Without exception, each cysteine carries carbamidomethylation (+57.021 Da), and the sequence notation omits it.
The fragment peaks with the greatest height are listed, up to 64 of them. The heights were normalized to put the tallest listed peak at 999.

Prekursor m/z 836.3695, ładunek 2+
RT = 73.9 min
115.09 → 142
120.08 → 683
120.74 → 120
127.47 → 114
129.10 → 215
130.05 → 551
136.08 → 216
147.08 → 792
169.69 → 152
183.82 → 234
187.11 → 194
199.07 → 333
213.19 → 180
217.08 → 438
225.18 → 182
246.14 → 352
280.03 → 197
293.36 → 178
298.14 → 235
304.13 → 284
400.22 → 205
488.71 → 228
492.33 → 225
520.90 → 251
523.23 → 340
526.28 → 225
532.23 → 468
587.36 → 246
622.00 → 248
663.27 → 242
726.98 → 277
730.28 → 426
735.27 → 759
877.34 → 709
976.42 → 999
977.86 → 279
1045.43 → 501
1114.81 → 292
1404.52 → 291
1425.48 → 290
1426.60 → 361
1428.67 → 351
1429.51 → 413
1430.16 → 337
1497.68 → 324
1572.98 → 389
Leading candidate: HGFESGDFVSFSEVQ
Match confidence: 90%
Competing matches: none close
PTMs: none; Explained intensity: 48%; Backbone bonds with an ion: 6 of 14; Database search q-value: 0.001; Measured neutral mass: 1670.724 Da; Peptide ends: one end was not made by the enzyme; Stretches of unproven order: H1-D7, F11-E13
Ions assigned: 120.08 (immonium F); 130.05 (y(1)-NH3); 147.08 (y(1)); 187.11 (VS internal); 199.07 (ES-H2O internal); 217.08 (ES internal); 246.14 (y(2)); 488.71 (b(9)²⁺); 523.23 (b(10)-H2O²⁺); 532.23 (b(10)²⁺); 730.28 (b(7)); 877.34 (b(8)); 976.42 (b(9)); 1045.43 (b(10)-H2O); 1426.60 (b(13))

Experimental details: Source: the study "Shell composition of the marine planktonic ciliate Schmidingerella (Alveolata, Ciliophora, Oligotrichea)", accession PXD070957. Sample details: organism: Schmidingerella; strain: SPMC 176; material: shells; medium: artificial seawater with f/2 medium, fed Heterocapsa triquetra and Isochrysis galbana; extract: proteinase K then trypsin digest. Proteins were digested with trypsin. Peptides were fragmented with HCD and the spectra were recorded on Q Exactive.